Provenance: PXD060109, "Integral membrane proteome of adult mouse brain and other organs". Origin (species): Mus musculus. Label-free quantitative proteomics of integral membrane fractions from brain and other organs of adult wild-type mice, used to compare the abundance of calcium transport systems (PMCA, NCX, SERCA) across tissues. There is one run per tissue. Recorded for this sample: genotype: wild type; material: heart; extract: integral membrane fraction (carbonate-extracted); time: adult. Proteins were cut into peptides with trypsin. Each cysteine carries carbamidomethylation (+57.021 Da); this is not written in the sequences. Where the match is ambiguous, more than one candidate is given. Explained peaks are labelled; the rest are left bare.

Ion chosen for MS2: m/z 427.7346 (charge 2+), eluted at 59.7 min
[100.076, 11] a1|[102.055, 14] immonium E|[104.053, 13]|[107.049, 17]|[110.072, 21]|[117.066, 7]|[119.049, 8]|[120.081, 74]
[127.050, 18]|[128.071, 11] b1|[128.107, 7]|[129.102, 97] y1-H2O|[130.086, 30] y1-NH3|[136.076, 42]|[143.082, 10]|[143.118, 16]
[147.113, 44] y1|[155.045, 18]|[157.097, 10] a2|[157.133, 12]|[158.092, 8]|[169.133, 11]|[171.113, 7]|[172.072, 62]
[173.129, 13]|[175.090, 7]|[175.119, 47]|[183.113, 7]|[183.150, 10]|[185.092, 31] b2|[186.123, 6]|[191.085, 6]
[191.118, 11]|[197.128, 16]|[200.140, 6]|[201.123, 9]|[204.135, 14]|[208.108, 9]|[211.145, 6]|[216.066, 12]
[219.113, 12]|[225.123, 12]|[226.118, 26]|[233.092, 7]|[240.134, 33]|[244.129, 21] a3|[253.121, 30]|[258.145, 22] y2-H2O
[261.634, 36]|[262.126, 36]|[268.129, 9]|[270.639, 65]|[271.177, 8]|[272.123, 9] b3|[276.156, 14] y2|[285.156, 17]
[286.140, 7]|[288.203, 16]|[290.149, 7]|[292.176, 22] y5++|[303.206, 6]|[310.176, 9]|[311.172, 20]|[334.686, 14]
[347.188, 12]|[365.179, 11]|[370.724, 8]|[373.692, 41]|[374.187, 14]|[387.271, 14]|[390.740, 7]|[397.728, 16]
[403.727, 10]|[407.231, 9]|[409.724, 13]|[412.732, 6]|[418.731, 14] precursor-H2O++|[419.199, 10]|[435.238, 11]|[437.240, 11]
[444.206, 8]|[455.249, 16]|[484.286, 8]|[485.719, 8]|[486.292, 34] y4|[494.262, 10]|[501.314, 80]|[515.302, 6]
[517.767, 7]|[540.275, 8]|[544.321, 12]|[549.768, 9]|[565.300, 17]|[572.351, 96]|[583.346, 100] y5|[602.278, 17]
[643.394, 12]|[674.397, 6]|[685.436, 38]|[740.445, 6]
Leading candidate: (+27.99)-VGSPPLEK
Est. probability: 0.80
Other candidates: VGS(+27.99)PPLEK (prob. 0.10); anything else (prob. 0.10)
The peaks do not settle the modification site.
Protein: Trifunctional enzyme subunit beta, mitochondrial (Hadhb, Q99JY0)
Location: 410-417
Taxon: Mus musculus
Observed mass: 853.455 Da